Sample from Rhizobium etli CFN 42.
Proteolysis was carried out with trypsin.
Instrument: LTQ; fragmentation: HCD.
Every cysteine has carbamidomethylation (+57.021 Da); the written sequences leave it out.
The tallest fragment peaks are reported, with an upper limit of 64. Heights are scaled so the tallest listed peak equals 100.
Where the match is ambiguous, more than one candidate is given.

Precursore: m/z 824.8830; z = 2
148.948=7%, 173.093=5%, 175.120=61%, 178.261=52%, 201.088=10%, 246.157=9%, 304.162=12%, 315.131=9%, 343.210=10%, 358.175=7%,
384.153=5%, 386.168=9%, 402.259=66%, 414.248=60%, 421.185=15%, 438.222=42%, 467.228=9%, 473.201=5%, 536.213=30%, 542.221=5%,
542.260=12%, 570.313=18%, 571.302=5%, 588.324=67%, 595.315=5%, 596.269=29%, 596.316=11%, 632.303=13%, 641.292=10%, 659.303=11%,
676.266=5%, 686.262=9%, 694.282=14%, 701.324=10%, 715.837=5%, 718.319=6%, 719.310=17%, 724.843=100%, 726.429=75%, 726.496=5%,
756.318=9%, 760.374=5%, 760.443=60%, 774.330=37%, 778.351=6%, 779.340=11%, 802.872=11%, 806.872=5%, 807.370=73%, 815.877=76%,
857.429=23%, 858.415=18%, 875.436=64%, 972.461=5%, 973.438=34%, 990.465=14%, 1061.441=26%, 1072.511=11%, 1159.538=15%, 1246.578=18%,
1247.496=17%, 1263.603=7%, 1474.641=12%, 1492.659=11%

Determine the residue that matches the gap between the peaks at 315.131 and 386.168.
The gap amounts to 71.037; the matching residue is alanine (A) at residue mass 71.037.

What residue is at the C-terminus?
R = arginine.

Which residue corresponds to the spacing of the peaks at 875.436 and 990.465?
The spacing of 115.029 matches aspartate (D), whose residue mass is 115.027.

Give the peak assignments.
175.120: y1+, 402.259: y3+, 588.324: y5+, 875.436: y8+, 438.222: y8++, 990.465: y9+, 1263.603: y12+, 632.303: y12++, 724.843: y15++, 201.088: b2+, 315.131: b4+, 386.168: b5+, 473.201: b6+, 659.303: b8+, 774.330: b9+, 1061.441: b12+, 1474.641: b16+, 570.313: y5-H2O+, 571.302: y5-NH3+, 857.429: y8-H2O+, 858.415: y8-NH3+, 972.461: y9-H2O+, 973.438: y9-NH3+, 1072.511: y10-NH3+, 1159.538: y11-NH3+, 1246.578: y12-NH3+, 715.837: y15-H2O++, 542.221: b7-H2O+, 641.292: b8-H2O+, 756.318: b9-H2O+, 173.093: a2+, 358.175: a5+, 815.877: precursor-H2O++

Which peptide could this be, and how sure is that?
AEGGASSVDATDADARR [0.99]

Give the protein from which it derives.
Riboflavin biosynthesis protein RibD (ribD, Q2KA23), residues 318 to 334.

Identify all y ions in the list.
y1, y3, y5, y8, y9, y12 and y15.

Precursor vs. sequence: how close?
Calc. m/z 824.8797, error +4.0 ppm.